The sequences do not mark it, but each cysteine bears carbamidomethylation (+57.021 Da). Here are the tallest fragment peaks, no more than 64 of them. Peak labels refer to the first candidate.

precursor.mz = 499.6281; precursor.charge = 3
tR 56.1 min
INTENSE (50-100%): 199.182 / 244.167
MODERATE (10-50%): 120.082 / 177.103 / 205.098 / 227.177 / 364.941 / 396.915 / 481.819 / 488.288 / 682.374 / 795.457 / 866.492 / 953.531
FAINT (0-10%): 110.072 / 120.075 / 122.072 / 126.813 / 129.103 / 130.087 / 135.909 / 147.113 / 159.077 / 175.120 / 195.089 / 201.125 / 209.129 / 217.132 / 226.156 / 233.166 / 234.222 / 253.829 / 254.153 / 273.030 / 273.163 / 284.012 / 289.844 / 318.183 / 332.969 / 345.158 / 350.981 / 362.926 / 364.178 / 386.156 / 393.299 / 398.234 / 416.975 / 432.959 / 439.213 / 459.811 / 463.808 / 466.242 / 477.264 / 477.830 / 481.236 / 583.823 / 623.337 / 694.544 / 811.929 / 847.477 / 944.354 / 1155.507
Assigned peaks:
* 199.18 = a2
* 244.17 = y2
* 682.37 = y6
* 953.53 = y9
* 120.08 = immonium F
* 488.29 = y4
* 177.10 = int GF-CO
* 795.46 = y7
* 866.49 = y8
* 227.18 = b2
* 205.10 = int GF
* 129.10 = y1-H2O
* 226.16 = y2-H2O
* 318.18 = int IGF
* 439.21 = int GHPF
* 398.23 = y7++
* 477.26 = y9++
* 147.11 = y1
* 195.09 = int GH
* 110.07 = immonium H
* 159.08 = int SA
* 201.13 = int LS
* 130.09 = y1-NH3
Likeliest peptide: IIGFLSAIGHPFPK
Reliability: near certain
Next best: none
Mods: none | Elemental formula: C74H113N17O16 | Error: +4.9 ppm | Intensity explained: 69% | Protein's organism: Homo sapiens | Observed mass: 1495.862 Da | Order not shown by the fragments: G3-L5, G9-H10, P11-F12

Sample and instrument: This one is from Homo sapiens. Peptide fragmentation: HCD.